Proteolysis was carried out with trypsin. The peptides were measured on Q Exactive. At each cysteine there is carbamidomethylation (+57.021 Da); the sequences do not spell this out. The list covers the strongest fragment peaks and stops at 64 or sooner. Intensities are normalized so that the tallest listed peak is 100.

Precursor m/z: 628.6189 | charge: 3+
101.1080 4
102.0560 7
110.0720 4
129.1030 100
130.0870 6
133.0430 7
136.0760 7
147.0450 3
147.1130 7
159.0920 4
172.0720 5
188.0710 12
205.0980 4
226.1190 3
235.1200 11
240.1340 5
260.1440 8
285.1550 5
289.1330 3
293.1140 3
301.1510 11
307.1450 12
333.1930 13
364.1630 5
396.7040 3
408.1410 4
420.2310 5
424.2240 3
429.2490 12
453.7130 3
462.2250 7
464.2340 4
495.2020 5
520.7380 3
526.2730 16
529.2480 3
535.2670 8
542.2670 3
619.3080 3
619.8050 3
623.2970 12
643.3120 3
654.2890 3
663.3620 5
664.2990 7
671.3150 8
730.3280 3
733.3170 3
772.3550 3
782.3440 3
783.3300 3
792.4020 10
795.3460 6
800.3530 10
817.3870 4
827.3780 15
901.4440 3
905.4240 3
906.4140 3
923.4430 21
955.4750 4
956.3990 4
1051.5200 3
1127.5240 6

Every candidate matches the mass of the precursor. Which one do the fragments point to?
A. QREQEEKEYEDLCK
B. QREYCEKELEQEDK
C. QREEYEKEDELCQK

A.

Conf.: 99%
Annotation: {"147.1130": "y1", "307.1450": "y2", "420.2310": "y3", "664.2990": "y5", "956.3990": "y7", "542.2670": "b4", "671.3150": "b5", "800.3530": "b6", "529.2480": "b8^2", "129.1030": "y1-18", "130.0870": "y1-17", "289.1330": "y2-18", "654.2890": "b5-17", "782.3440": "b6-18", "783.3300": "b6-17", "520.7380": "b8-17^2", "643.3120": "a5", "772.3550": "a6", "101.1080": "K immonium", "102.0560": "E immonium", "133.0430": "C(cam) immonium", "136.0760": "Y immonium"}